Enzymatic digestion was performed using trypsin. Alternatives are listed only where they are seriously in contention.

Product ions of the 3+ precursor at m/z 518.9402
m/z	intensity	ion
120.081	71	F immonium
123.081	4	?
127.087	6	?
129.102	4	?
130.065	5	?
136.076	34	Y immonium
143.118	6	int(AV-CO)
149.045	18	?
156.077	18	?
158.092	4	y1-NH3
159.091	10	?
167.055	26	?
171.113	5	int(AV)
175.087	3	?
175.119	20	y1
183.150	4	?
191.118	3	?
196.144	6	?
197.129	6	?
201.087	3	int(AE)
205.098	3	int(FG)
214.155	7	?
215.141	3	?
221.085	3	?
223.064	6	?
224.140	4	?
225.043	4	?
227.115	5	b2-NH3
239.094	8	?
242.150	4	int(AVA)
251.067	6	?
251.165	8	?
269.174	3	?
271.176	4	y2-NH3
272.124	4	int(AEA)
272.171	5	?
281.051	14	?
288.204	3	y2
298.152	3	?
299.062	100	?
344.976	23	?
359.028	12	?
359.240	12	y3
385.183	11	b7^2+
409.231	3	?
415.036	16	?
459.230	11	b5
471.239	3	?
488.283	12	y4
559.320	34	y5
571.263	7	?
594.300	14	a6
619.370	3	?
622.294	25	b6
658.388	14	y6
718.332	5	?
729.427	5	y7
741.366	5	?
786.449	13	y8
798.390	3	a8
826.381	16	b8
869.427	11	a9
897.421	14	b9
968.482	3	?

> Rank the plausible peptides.
RSGTGYFGAVAEALR 99%

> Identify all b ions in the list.
b5, b6, b7, b8 and b9.

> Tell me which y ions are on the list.
y1, y2, y3, y4, y5, y6, y7 and y8.

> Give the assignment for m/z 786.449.
For m/z 786.449, the assignment is y8: the last 8 residues (GAVAEALR), charge 1+.

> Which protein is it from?
ubiquitinyl hydrolase 1 (PTSG_09392, F2UMH7, Salpingoeca rosetta), residues 238 to 252.